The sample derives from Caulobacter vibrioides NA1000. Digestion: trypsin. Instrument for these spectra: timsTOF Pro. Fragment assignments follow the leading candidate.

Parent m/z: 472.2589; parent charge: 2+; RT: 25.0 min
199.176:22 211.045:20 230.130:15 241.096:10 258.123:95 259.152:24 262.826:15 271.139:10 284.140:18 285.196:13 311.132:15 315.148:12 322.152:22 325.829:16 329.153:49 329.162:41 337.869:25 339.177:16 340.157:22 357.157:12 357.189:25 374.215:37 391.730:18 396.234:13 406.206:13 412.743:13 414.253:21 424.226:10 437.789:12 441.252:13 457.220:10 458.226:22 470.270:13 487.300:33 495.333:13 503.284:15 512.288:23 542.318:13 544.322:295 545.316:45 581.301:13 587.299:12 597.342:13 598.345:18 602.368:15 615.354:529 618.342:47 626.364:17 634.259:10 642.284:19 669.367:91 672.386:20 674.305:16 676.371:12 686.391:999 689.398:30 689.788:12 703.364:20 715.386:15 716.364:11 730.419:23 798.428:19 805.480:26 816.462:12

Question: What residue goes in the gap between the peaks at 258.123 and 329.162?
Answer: Measured gap 71.039 versus residue mass 71.037: a match to alanine (A).

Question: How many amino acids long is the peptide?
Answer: The peptide is 9 residues long.

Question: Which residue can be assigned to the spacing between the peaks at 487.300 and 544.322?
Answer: The step is 57.022; glycine (G) has residue mass 57.021 and matches it.

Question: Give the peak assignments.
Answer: 686.391 y7, 615.354 y6, 544.322 y5, 258.123 b2, 669.367 y7-NH3, 329.162 b3, 374.215 y3, 487.300 y4, 357.189 y3-NH3, 230.130 a2, 470.270 y4-NH3, 457.220 b5

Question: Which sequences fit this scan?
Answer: AWAAGLQAR
Estimated confidence: 0.99
Alternative assignments: none

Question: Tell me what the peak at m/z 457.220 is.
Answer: Assignment for m/z 457.220: b5, i.e. the first 5 residues (AWAAG), charge 1+.

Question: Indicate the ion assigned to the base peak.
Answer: The ion y7 accounts for m/z 686.391: the last 7 residues (AAGLQAR), charge 1+.